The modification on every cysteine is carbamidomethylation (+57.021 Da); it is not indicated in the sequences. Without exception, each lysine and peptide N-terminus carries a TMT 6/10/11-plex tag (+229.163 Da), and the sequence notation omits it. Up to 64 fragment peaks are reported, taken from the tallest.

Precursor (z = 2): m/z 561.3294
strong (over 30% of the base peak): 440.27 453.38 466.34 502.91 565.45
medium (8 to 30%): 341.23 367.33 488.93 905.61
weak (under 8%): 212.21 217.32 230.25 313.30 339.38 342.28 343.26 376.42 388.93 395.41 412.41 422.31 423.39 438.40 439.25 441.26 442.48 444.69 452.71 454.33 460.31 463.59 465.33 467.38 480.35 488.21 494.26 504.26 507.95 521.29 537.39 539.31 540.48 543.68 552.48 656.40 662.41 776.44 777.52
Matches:
1. HVVPNEVV | 99%
Modified residues: only the fixed ones | Monoisotopic mass: 1120.6443 Da | Share of listed intensity explained: 67% | Cleavages seen: 6 of 7 | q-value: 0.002 | Observed mass: 1120.644 Da | Cleavage: one end was not made by the enzyme
Matched peaks:
mz,ion
217.32,y2
367.33,b1
438.40,a2
453.38,b6(2+)
466.34,b2
467.38,b2 iso1
502.91,b7(2+)
537.39,a3
539.31,y5-H2O
552.48,precursor-H2O(2+)
565.45,b3
656.40,y6
776.44,b5
777.52,b5 iso1
905.61,b6

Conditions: The sample was taken from Homo sapiens. Sample details: material: bronchoalveolar lavage fluid supernatant; mixed groups: active TB pretreatment and end of treatment in one TMT set; extract: albumin and IgG depleted, C18 StageTip fractionated peptides; fraction: fraction 2. Digestion enzyme: trypsin. MS2 spectra: CID, acquired on Orbitrap Fusion Lumos. Low-resolution MS/MS; allow 0.5 m/z on fragment masses.